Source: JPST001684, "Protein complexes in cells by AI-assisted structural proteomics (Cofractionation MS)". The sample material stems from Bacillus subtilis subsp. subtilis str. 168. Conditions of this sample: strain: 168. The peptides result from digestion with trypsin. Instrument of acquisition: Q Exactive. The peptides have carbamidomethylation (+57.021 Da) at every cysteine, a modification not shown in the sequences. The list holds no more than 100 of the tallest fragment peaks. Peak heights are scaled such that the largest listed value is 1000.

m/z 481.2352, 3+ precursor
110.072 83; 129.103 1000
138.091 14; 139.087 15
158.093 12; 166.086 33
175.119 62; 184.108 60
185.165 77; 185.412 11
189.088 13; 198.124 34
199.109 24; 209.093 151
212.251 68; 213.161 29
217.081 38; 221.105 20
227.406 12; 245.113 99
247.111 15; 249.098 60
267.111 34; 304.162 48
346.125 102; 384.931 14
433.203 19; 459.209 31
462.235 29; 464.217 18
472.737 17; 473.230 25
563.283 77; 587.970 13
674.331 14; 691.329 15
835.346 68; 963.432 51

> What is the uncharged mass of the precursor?
1440.684 Da, from (m/z − 1.00728) × 3.

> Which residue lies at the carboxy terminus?
Arginine, R.

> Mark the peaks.
y1 +R 175.119
y2 +E 304.162
y3 +E 433.203
y7 835.346
y8 +K 963.432
b2 +IV 213.161
y1-NH3 158.093
a2 185.165
H immonium 110.072

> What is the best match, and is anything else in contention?
IVEHKDASEEER (almost certain, 99%)

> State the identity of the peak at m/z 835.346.
m/z 835.346, ion y7, the last 7 residues (DASEEER), charge 1+.

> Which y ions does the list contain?
y1, y2, y3, y7 and y8.